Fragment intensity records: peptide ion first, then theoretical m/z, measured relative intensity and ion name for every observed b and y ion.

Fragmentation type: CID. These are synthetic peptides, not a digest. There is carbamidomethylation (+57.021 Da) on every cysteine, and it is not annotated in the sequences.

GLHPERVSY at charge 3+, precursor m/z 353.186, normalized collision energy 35
171.113 3 b2
182.081 14 y1
269.113 5 y2
308.172 8 b3
345.688 1 b6(2+)
375.693 22 y6(2+)
395.222 15 b7(2+)
438.738 100 b8(2+)
444.222 58 y7(2+)
500.764 11 y8(2+)

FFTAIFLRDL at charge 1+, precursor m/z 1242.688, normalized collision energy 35
396.192 1 b3
403.230 2 y3
467.229 2 b4
516.314 3 y4
580.313 7 b5
663.382 4 y5
727.381 6 b6
776.466 3 y6
840.465 5 b7
847.504 6 y7
948.551 4 y8
996.567 42 b8
1095.620 3 y9
1111.594 100 b9

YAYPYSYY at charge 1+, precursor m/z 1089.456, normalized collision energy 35
345.145 1 y2
495.224 2 b4
595.240 1 y4
658.287 3 b5
692.293 20 y5
745.319 29 b6
855.356 100 y6
908.383 45 b7
926.393 2 y7

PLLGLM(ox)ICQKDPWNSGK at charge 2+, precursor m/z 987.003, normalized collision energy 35
381.250 1 b4
405.209 5 y4
466.235 3 y8(2+)
494.334 3 b5
591.289 3 y5
641.369 4 b6
688.341 100 y6
754.453 5 b7
796.882 1 y13(2+)
803.368 12 y7
825.392 9 y14(2+)
841.923 4 b14(2+)
881.934 15 y15(2+)
885.439 7 b15(2+)
913.950 4 b16(2+)
914.484 7 b8
931.463 7 y8
938.476 4 y16(2+)
1042.542 5 b9
1059.522 3 y9
1170.637 9 b10
1219.552 9 y10
1285.664 76 b11
1332.636 7 y11
1479.672 4 y12
1568.796 4 b13
1649.777 1 y14
1682.839 3 b14

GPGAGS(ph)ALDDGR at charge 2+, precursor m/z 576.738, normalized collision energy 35
232.140 5 y2
283.140 2 b4
347.167 3 y3
462.194 3 y4
499.701 2 y10(2+)
548.227 100 y11(2+)
646.315 3 y6
806.308 1 b9
870.335 2 y8
921.335 2 b10

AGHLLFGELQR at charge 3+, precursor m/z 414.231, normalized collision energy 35
175.119 37 y1
208.634 34 y3(2+)
246.650 3 b5(2+)
266.125 3 b3
273.156 4 y4(2+)
301.666 53 y5(2+)
303.178 100 y2
320.184 62 b6(2+)
348.695 24 b7(2+)
375.201 54 y6(2+)
379.209 9 b4
416.262 22 y3
431.743 4 y7(2+)
469.758 76 b9(2+)
492.293 56 b5
533.788 19 b10(2+)
545.304 41 y4
585.325 12 y10(2+)
602.326 93 y5
639.361 78 b6
696.383 24 b7
749.394 6 y6
825.425 40 b8

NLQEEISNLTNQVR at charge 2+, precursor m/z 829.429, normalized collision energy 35
274.187 12 y2
356.193 8 b3
402.246 19 y3
422.735 1 y7(2+)
466.251 1 y8(2+)
485.235 9 b4
516.289 65 y4
587.315 3 y10(2+)
614.278 19 b5
617.337 83 y5
651.836 3 y11(2+)
715.865 28 y12(2+)
727.362 34 b6
730.421 35 y6
772.407 11 y13(2+)
814.394 15 b7
844.464 42 y7
928.437 9 b8
931.496 100 y8
1041.521 39 b9
1044.580 35 y9
1142.569 23 b10
1173.622 19 y10
1256.612 9 b11
1302.665 20 y11
1384.670 14 b12
1430.723 3 y12
1483.739 29 b13